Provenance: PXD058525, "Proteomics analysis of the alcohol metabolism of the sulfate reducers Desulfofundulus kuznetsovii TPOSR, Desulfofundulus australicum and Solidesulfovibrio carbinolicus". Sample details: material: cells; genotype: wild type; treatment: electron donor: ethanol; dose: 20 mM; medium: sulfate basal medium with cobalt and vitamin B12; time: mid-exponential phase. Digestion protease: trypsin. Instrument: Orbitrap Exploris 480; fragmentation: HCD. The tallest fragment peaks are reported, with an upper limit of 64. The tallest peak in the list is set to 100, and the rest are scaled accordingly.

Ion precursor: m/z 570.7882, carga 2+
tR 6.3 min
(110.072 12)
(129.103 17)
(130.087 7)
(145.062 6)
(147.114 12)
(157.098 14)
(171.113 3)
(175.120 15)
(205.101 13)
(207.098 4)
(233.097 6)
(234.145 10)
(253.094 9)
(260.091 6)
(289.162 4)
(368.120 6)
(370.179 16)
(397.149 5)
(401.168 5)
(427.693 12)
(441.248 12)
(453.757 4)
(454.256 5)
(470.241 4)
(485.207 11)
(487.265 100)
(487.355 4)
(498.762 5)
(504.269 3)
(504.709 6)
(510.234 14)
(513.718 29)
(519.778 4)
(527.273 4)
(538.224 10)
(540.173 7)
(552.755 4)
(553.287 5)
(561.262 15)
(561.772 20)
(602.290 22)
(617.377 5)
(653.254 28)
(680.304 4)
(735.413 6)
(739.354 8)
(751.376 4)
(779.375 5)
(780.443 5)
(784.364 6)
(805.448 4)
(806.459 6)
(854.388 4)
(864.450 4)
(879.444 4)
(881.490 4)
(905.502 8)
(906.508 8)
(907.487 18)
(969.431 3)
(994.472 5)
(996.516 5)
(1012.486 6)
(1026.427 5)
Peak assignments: 147.114 (y1), 234.145 (y2), 617.377 (y5), 780.443 (y6), 881.490 (y7), 441.248 (y7++), 996.516 (y8), 498.762 (y8++), 527.273 (y9++), 145.062 (b2), 260.091 (b3), 680.304 (b6), 779.375 (b7), 994.472 (b9), 129.103 (y1-H2O), 130.087 (y1-NH3), 751.376 (a7)
Rank 1: SGDTYRVQSK (confident)
Elemental formula: C47H77N15O18; Monoisotopic mass: 1139.5571 Da; Error: +4.2 ppm; Bond coverage: 9 of 9; Precursor neutral mass: 1139.562 Da; Residues whose order the peaks leave open: none
Likely co-fragmented peptide: LGDDHDPTNR (2+), giving 171.113 (b2), 175.120 (y1), 289.162 (y2), 401.168 (b4), 487.265 (y4), 602.290 (y5), 653.254 (b6), 739.354 (y6), 1026.427 (y9)